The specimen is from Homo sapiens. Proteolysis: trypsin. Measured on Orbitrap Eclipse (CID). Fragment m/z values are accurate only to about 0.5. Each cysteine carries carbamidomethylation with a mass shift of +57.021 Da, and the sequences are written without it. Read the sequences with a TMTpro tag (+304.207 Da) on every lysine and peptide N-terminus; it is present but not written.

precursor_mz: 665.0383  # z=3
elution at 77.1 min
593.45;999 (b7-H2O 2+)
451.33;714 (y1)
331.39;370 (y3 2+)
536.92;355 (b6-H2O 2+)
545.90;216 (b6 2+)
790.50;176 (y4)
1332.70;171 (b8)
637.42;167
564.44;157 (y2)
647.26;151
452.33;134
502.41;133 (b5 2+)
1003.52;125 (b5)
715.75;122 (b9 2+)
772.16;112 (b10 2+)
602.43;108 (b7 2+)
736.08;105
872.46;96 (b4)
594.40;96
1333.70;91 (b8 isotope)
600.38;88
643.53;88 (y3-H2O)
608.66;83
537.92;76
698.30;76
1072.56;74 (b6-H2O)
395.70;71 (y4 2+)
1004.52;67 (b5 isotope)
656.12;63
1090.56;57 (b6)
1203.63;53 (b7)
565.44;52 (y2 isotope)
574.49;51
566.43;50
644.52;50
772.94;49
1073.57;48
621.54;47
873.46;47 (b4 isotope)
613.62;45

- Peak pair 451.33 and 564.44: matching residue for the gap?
  With a residue mass of 113.08, leucine or isoleucine (L/I) matches the gap of 113.11.

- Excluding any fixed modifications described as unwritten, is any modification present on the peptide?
  None to report.

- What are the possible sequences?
  FEYQMSLEPIK
Match probability: 99%

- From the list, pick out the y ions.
  y1, y2, y3 and y4.

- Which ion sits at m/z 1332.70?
  m/z: 1332.70 | Ion: b8 | Description: the first 8 residues (FEYQMSLE), charge 1+